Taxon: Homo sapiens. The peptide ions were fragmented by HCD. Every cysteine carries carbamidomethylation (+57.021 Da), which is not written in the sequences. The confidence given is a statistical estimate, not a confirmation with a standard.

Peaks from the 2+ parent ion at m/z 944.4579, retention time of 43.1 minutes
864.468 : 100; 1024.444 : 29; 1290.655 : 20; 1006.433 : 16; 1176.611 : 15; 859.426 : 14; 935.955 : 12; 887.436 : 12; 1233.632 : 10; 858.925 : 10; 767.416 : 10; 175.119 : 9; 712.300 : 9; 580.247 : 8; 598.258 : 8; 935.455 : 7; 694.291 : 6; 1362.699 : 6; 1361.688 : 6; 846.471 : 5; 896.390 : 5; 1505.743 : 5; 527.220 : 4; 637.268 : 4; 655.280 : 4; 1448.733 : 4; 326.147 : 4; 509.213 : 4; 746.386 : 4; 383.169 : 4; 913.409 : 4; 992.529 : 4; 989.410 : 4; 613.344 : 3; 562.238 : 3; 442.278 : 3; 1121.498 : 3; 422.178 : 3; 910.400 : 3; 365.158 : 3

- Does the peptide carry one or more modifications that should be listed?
  Modifications to report: none.

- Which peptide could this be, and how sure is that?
  #1 GGGPGGGSAGGPSQPPGGGGPGIR, 0.99

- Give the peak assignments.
  y1 (175.119), y4 (442.278), y7 (613.344), y9 (767.416), y10 (864.468), y11 (992.529), y13 (1176.611), y14 (1233.632), y15 (1290.655), y16 (1361.688), y17 (1448.733), y18 (1505.743), y21^2 (858.925), y22^2 (887.436), b5 (326.147), b6 (383.169), b8 (527.220), b9 (598.258), b10 (655.280), b11 (712.300), b13 (896.390), b14 (1024.444), b15 (1121.498), b6-18 (365.158), b7-18 (422.178), b8-18 (509.213), b9-18 (580.247), b10-18 (637.268), b11-18 (694.291), b14-18 (1006.433), p-18^2 (935.455), y21^2 13C (859.426), p-18^2 13C (935.955), y16 13C (1362.699)

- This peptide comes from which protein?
  Far upstream element-binding protein 2 (KHSRP, Q92945), residues 47 to 70.

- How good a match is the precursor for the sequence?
  We calculate m/z 944.4564, so the error is +1.5 ppm.